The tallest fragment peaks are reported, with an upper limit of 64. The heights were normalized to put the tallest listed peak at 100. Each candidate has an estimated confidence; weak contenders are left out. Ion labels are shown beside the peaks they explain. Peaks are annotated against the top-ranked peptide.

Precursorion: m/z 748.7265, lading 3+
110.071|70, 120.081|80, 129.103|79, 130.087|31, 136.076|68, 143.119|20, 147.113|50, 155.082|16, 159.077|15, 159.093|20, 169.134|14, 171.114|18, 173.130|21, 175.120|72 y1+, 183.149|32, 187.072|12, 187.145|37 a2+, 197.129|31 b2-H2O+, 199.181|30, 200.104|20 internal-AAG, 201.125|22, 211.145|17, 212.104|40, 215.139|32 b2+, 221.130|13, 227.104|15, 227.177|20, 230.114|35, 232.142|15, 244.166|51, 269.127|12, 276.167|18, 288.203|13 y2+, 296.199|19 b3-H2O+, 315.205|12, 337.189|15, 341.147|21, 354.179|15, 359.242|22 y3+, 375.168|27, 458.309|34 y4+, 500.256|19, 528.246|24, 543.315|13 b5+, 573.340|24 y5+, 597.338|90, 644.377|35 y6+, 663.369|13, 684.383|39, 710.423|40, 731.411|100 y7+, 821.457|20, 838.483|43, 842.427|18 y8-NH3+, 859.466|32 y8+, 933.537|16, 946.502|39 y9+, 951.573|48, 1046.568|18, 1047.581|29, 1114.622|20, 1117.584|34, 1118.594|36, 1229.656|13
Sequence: ITVTQLAAAGNSGNSQSADVALR, very high, 99%
Theoretical neutral mass: 2243.1506 Da; Precursor mass error: +3.2 ppm; Backbone bonds with an ion: 11 of 22

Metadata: The enzyme used for digestion was trypsin. Frag. method: HCD.